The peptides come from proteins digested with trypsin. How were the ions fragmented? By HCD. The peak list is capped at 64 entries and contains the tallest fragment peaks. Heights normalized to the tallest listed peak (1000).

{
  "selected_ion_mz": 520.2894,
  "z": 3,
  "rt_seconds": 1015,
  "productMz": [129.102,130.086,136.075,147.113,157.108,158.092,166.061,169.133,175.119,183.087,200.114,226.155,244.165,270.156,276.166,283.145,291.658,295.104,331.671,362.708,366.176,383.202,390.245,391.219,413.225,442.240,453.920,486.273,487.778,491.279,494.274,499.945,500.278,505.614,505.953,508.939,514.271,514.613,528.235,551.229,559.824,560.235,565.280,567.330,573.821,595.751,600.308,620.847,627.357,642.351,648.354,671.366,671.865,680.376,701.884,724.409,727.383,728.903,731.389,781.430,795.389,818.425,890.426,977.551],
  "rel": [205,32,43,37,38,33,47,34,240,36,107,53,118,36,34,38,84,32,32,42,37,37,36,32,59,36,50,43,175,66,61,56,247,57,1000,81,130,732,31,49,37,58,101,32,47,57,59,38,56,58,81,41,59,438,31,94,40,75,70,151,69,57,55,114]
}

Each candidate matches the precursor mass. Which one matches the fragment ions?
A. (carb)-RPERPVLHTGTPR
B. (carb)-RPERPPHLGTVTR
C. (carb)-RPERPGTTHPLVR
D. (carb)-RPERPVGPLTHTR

Answer: D
In terms of matched b and y ions, the counts are 8 for A, 8 for B, 6 for C and 16 for D.

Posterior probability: 0.99
Annotation: y1-H2O = 157.11 | y1-NH3 = 158.09 | y1 = 175.12 | b1 = 200.11 | y2 = 276.17 | b4-NH3(2+) = 283.15 | b4(2+) = 291.66 | b5-NH3(2+) = 331.67 | y6(2+) = 362.71 | internal PER = 383.20 | y7(2+) = 391.22 | y3 = 413.23 | y12(3+) = 453.92 | y4 = 514.27 | p-NH3(3+) = 514.61 | b4-NH3 = 565.28 | y10(2+) = 567.33 | b10(2+) = 573.82 | y5 = 627.36 | b11(2+) = 642.35 | y12-H2O(2+) = 671.37 | y12-NH3(2+) = 671.87 | y12(2+) = 680.38 | y6 = 724.41 | y7 = 781.43 | b7-NH3 = 818.43 | y9 = 977.55